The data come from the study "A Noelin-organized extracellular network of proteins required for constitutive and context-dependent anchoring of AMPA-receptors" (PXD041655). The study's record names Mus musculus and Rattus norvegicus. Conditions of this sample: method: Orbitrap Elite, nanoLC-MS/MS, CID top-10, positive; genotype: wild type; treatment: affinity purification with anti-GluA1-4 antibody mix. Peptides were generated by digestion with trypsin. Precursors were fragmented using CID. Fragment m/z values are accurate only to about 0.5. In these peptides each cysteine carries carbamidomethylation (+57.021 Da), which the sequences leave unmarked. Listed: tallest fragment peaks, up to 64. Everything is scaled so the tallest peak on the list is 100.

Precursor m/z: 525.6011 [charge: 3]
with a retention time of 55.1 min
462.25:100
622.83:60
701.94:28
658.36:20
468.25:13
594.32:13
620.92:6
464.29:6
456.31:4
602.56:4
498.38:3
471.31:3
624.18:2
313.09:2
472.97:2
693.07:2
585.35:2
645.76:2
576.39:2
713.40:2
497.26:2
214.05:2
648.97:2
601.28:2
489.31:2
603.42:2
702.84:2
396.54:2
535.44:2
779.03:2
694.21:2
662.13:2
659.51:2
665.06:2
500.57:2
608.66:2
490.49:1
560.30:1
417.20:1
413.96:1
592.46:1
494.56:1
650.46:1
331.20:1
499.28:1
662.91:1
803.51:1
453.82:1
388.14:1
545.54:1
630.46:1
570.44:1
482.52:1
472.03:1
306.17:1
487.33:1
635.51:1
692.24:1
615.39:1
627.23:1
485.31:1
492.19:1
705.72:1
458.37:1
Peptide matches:
  [Formyl]-GSSAGFLTLHNAFPK (low, 45%)
  GS[Formyl]SAGFLTLHNAFPK (low, 40%)
Localization is not certain.
What each peak is, assuming the first: 313.09 b4-H2O+; 462.25 y4+; 464.29 y8++; 468.25 y13+++; 576.39 y5+; 585.35 y10-H2O++; 594.32 y10++; 622.83 y11++; 658.36 y12++; 693.07 y13-H2O++; 701.94 y13++; 713.40 y6+